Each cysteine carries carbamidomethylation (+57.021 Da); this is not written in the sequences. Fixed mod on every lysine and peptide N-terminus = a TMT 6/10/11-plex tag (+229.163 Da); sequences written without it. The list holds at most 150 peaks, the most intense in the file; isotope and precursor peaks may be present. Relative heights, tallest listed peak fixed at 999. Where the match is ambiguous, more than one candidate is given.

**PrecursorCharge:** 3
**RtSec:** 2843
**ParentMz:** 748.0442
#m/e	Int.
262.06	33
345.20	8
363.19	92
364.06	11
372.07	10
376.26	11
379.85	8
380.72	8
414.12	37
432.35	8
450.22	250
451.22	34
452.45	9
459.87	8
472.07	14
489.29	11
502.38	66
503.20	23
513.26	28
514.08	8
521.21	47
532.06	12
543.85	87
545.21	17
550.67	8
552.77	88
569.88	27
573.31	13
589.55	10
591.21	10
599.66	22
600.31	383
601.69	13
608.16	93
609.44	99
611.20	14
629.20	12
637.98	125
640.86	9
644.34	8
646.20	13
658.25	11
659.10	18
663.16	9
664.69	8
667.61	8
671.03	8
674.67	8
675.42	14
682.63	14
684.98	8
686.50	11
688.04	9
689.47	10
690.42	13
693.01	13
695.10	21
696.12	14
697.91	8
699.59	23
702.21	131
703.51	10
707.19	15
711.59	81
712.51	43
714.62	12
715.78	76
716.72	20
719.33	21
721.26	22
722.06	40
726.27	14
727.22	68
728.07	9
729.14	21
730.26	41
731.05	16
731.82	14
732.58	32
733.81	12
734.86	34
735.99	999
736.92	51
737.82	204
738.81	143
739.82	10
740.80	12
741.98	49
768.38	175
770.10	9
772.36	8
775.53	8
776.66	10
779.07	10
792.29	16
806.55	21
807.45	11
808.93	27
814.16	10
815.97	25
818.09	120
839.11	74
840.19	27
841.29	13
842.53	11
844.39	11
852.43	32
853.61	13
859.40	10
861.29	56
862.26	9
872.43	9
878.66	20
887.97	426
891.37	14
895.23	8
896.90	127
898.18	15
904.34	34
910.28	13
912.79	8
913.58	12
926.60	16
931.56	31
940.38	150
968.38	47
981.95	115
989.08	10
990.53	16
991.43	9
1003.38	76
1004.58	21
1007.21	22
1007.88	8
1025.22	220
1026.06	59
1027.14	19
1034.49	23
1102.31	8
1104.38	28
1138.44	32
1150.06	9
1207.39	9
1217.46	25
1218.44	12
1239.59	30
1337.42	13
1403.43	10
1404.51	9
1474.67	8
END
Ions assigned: 262.06 = y2 +SR, 363.19 = y3 +T, 450.22 = y4 +S, 521.21 = y5 +A, 608.16 = y6 +S, 768.38 = y7 +C, 839.11 = y8 +A, 968.38 = y9 +E, 1025.22 = y10 +G, 513.26 = y10^2, 1138.44 = y11 +L, 569.88 = y11^2, 1239.59 = y12 +T, 719.33 = b5, 904.34 = b7 +GQ, 1003.38 = b8 +V, 1104.38 = b9 +T, 552.77 = b9^2, 1217.46 = b10 +L, 609.44 = b10^2, 637.98 = b11^2 +G, 702.21 = b12^2 +E, 737.82 = b13^2 +A, 818.09 = b14^2 +C, 861.29 = b15^2 +S, 896.90 = b16^2 +A, 940.38 = b17^2 +S, 1034.49 = b19^2 +TS, 600.31 = b10-18^2, 808.93 = b14-18^2, 852.43 = b15-18^2, 887.97 = b16-18^2, 981.95 = b18-18^2, 364.06 = y3 iso1, 451.22 = y4 iso1, 840.19 = y8 iso1, 1004.58 = b8 iso1, 1026.06 = y10 iso1, 1218.44 = b10 iso1
Putative peptide: TLTSSGQVTLGEACSASTSR - 0.99
Mods: only the fixed ones | Elemental formula: C87[13C]4H157N26[15N]O36S | Calculated monoisotopic mass: 2241.1110 Da | Bonds covered: 14 of 19 | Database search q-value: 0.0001 | Source protein: Kinesin-like protein KIF21A (Kif21a, Q9QXL2) | Position in protein: 1422-1441 | Species: Mus musculus | Measured neutral mass: 2241.111 Da

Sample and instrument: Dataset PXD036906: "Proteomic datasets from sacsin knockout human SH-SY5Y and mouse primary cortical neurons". Organism(s): Mus musculus. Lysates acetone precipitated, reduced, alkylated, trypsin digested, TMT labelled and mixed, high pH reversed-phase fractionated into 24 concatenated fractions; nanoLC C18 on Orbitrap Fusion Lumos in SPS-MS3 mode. For digestion, trypsin was used. The fragmentation method was CID. Fragment masses are of low resolution, good to about 0.5 m/z.